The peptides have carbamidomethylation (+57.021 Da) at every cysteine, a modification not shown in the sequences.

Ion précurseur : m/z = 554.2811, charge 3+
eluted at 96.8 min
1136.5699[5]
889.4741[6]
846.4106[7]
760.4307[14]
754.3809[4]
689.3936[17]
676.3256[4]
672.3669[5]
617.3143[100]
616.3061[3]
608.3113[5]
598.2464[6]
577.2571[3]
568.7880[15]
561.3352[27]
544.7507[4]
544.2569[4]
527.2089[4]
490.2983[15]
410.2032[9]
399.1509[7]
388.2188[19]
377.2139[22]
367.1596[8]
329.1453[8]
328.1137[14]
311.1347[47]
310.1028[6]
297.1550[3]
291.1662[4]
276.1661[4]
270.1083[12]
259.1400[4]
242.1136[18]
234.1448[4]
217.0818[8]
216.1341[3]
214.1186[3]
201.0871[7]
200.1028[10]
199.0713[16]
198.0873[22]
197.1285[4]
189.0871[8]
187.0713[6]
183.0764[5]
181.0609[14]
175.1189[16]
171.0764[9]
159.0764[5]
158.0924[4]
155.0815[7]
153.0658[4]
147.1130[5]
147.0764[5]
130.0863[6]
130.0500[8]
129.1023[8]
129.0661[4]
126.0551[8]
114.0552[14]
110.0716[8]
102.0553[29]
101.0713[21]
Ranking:
#1 (+42.01)-AQSVPPGDIHTQPGSK | 0.98
Elemental formula: C71H113N21O25
Monoisotopic mass: 1659.8216 Da
Error: -0.1 ppm
From protein: Major sperm protein (Bm5772, A0A0J9XNX3)
Organism: Brugia malayi
Peak annotations: immonium Q 101.0713, immonium H 110.0716, b1 114.0552, y1-18 129.1023, y1-17 130.0863, y1 147.1130, a2 214.1186, y2-18 216.1341, y2 234.1448, b2 242.1136, internal PGD 270.1083, y3 291.1662, b3-18 311.1347, b3 329.1453, internal PPGD 367.1596, y4 388.2188, b4-18 410.2032, y11^2 568.7880, y12-18^2 608.3113, y7 754.3809, y11 1136.5699
Probably mixed in: ESEAQAITTR (2+), giving y1 175.1189, b2 217.0818, y2 276.1661, y3 377.2139, y4 490.2983, y5 561.3352, y6 689.3936, y7 760.4307, y8 889.4741

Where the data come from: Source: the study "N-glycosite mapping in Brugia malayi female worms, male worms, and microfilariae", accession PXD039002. Species sampled: Brugia malayi. For digestion, trypsin was used. Data acquired on Q Exactive.